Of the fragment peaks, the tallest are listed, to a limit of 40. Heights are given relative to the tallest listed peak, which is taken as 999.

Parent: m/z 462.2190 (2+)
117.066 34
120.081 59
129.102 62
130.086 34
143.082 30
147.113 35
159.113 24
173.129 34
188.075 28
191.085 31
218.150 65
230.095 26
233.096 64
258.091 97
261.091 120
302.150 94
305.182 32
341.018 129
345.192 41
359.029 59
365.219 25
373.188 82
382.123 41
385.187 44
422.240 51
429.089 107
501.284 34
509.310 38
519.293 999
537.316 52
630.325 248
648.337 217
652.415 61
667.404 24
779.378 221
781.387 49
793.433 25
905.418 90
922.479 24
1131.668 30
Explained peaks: y1 (147.11); y2 (218.15); y3 (365.22); y4 (422.24); y5 (519.29); y6 (648.34); y7 (779.38); y1-H2O (129.10); y1-NH3 (130.09); y6-H2O (630.33); b3-H2O (258.09); a2 (117.07); int ME-CO (233.10); int ME (261.09); int PGF (302.15); int PGFA (373.19); imm. F (120.08)
Best hit: GSMEPGFAK (confidence 99%)
Calculated mass: 922.4219 Da; Mass error: +1.7 ppm; Intensity explained: 70%; Cleavages seen: 7 of 8; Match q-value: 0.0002; Taxon: Homo sapiens

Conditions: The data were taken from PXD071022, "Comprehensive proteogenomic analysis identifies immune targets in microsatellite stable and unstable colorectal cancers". Source species: Homo sapiens. No protease step here; the peptides were measured undigested. Instrument for these spectra: Orbitrap Ascend.